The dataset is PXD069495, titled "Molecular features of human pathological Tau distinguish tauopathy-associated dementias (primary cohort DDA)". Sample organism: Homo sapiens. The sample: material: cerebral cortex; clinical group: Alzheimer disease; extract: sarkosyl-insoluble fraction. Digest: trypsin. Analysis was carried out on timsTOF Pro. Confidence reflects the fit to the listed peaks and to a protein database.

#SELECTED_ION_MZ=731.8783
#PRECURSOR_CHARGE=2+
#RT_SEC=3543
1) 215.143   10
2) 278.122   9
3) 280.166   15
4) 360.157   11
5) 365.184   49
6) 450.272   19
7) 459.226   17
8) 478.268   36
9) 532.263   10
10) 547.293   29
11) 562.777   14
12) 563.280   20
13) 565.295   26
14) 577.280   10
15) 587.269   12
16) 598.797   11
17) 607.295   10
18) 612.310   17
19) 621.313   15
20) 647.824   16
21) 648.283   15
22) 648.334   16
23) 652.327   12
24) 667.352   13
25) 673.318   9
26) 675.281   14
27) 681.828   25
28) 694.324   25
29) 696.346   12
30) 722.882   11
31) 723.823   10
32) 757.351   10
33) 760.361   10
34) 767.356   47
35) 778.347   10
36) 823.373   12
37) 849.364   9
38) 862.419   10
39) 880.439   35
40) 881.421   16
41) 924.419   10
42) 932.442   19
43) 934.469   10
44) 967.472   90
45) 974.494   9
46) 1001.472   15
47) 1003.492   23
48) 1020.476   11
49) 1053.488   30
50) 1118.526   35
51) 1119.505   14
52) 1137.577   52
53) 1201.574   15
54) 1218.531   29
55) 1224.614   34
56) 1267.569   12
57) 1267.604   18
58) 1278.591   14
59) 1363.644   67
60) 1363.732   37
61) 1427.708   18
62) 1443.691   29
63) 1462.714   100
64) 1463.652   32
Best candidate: EPVGLSIDYVENK
Estimated probability: 99%
Alternative assignments: nothing close
Formula: C65H103N15O23
Theoretical neutral mass: 1461.7351 Da
Intensity explained: 26%
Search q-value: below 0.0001
From protein: Low-density lipoprotein receptor-related protein 1B (LRP1B, Q9NZR2)
Protein positions: 1734-1746
Order not shown by the fragments: P2-V3, G4-L5, Y9-K13
Annotated peaks: 365.18 b4-H2O | 478.27 b5-H2O | 532.26 y9-NH3 2+ | 565.30 b6-H2O | 652.33 y5 | 667.35 y12 2+ | 767.36 y6 | 880.44 y7 | 967.47 y8 | 1137.58 y10